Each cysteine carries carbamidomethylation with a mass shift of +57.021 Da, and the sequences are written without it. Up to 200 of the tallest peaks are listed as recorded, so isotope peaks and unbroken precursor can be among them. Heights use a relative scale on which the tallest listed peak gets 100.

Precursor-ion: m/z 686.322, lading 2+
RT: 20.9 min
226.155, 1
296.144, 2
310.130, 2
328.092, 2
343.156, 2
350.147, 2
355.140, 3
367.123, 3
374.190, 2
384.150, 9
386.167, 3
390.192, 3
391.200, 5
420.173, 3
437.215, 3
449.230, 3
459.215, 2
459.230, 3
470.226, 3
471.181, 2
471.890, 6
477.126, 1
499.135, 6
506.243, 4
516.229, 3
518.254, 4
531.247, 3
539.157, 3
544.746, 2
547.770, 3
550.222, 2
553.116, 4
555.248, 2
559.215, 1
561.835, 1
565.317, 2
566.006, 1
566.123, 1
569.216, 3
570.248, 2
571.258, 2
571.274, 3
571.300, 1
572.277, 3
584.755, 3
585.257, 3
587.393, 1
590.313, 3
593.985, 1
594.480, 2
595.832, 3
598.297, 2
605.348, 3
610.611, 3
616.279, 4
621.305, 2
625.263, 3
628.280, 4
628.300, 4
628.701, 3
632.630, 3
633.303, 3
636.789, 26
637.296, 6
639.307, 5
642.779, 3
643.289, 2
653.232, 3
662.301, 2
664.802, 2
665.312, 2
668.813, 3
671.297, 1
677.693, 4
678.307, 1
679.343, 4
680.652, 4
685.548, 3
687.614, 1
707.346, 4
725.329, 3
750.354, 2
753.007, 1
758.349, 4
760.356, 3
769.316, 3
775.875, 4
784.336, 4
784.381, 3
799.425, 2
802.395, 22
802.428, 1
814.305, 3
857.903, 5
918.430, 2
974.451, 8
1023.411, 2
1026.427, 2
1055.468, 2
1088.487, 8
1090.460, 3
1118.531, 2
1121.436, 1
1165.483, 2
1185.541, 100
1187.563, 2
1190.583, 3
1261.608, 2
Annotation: 590.313 is y6, 802.395 is y8 +PD, 459.215 is y9^2+ +D, 974.451 is y10 +G, 1088.487 is y11 +N, 544.746 is y11^2+, 1185.541 is y12 +P, 636.789 is y13^2+ +S, 570.248 is b6, 784.381 is y8-18, 584.755 is y12-17^2+, 628.280 is y13-17^2+, 437.215 is b5-18, 384.150 is PNGD internal, 585.257 is y12-17^2+ M+1, 637.296 is y13^2+ M+1
Candidate: VSPNGDPDLSDAGK (very strong)
Chemical formula: C56H90N16O24
Calculated mass: 1370.6314 Da
Bond coverage: 7 of 13
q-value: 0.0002
From protein: Phosphoglycerate mutase family (CCNA_00509, A0A0H3C4V1)
Position in protein: 35-48
Taxon: Caulobacter vibrioides
Precursor neutral mass: 1370.629 Da

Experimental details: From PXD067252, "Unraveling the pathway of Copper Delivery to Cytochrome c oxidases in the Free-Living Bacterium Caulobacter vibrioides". Species of origin: Caulobacter vibrioides NA1000. Sample conditions: strain: NA1000; material: whole cells. enzyme=trypsin. Recorded on timsTOF Pro.